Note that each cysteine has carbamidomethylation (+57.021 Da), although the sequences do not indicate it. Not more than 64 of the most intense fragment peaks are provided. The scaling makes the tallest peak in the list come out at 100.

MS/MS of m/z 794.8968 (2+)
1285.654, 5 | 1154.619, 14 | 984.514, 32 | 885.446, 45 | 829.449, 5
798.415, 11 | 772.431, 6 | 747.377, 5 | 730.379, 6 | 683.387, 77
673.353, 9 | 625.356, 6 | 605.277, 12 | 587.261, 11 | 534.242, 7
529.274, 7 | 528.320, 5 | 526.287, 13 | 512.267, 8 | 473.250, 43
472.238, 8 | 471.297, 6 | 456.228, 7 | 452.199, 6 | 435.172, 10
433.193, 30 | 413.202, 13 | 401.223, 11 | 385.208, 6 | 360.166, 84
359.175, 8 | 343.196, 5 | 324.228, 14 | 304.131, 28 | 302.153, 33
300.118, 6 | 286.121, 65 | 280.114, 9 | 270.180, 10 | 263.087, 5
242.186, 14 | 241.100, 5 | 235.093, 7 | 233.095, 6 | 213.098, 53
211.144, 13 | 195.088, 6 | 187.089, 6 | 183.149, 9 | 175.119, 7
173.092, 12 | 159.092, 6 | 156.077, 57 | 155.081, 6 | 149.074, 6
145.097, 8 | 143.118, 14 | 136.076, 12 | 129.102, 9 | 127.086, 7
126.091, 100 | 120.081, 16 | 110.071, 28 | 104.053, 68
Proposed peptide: ATMMK[+42.0106]VSDPIIFGH (confident)
PTMs: acetylation on K5 | Calculated monoisotopic mass: 1587.7789 Da | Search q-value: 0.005 | Measured neutral mass: 1587.779 Da | Termini: one end was not made by the enzyme
Peak identities:
1285.654, 5 y11 | 1154.619, 14 y10 | 984.514, 32 y9 | 885.446, 45 y8 | 829.449, 5 unassigned
798.415, 11 y7 | 772.431, 6 unassigned | 747.377, 5 unassigned | 730.379, 6 unassigned | 683.387, 77 y6
673.353, 9 unassigned | 625.356, 6 unassigned | 605.277, 12 b5 | 587.261, 11 b5-H2O | 534.242, 7 TMMK[+42.0106] internal
529.274, 7 unassigned | 528.320, 5 PIIFG internal | 526.287, 13 unassigned | 512.267, 8 unassigned | 473.250, 43 y4
472.238, 8 K[+42.0106]VSD internal | 471.297, 6 PIIF internal | 456.228, 7 unassigned | 452.199, 6 unassigned | 435.172, 10 b4
433.193, 30 MMK[+42.0106] internal | 413.202, 13 SDPI internal | 401.223, 11 MK[+42.0106]V internal | 385.208, 6 unassigned | 360.166, 84 y3
359.175, 8 unassigned | 343.196, 5 unassigned | 324.228, 14 PII internal | 304.131, 28 b3 | 302.153, 33 MK[+42.0106] internal
300.118, 6 SDP internal | 286.121, 65 b3-H2O | 280.114, 9 unassigned | 270.180, 10 K[+42.0106]V internal | 263.087, 5 MM internal
242.186, 14 K[+42.0106]V-CO internal | 241.100, 5 unassigned | 235.093, 7 MM-CO internal | 233.095, 6 TM internal | 213.098, 53 y2
211.144, 13 PI internal | 195.088, 6 y2-H2O | 187.089, 6 unassigned | 183.149, 9 PI-CO internal | 175.119, 7 unassigned
173.092, 12 b2 | 159.092, 6 unassigned | 156.077, 57 y1 | 155.081, 6 b2-H2O | 149.074, 6 unassigned
145.097, 8 a2 | 143.118, 14 imm(K(ac)) | 136.076, 12 unassigned | 129.102, 9 unassigned | 127.086, 7 unassigned
126.091, 100 imm(K(ac)-NH3) | 120.081, 16 imm(F) | 110.071, 28 imm(H) | 104.053, 68 imm(M)

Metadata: Sample: Streptomyces coelicolor. Recorded for this sample: strain: M145; material: mycelium cells; medium: TSB with 50 mM glucose; time: log phase, 2 days. For digestion, trypsin was used. Fragmentation was carried out by HCD, with Q Exactive HF-X as the instrument.